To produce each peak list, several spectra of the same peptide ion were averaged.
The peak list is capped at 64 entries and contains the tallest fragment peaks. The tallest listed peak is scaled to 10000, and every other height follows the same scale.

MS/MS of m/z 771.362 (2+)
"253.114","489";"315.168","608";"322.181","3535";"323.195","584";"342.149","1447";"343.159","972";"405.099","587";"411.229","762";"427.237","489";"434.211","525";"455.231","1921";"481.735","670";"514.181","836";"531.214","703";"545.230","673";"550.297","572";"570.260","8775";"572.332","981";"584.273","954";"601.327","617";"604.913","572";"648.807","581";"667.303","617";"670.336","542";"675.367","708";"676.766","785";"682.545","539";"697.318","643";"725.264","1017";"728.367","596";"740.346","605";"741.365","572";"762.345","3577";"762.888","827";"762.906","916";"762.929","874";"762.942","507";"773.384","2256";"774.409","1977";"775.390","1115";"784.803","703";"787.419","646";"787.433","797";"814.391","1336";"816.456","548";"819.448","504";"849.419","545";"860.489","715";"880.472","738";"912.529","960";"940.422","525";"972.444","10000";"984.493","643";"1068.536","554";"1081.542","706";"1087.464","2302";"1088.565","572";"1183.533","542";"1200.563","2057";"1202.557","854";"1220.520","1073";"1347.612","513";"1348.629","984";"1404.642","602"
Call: HGFLDPFYQDFR (99%)
Modified residues: none; Backbone bonds with an ion: 8 of 11
Peak identities:
| m/z | ion |
|---|---|
| 322.18 | y2 |
| 972.44 | y7 |
| 1087.46 | y8 |
| 1200.56 | y9 |
| 1347.61 | y10 |
| 1404.64 | y11 |
| 342.15 | b3 |
| 455.23 | b4 |
| 570.26 | b5 |
| 667.30 | b6 |
| 814.39 | b7 |
| 1220.52 | b10 |
| 1183.53 | y9-NH3 |
| 427.24 | a4 |
| 762.35 | precursor-H2O²⁺ |

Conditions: Organism of origin: Zea mays. Frag. method: CID.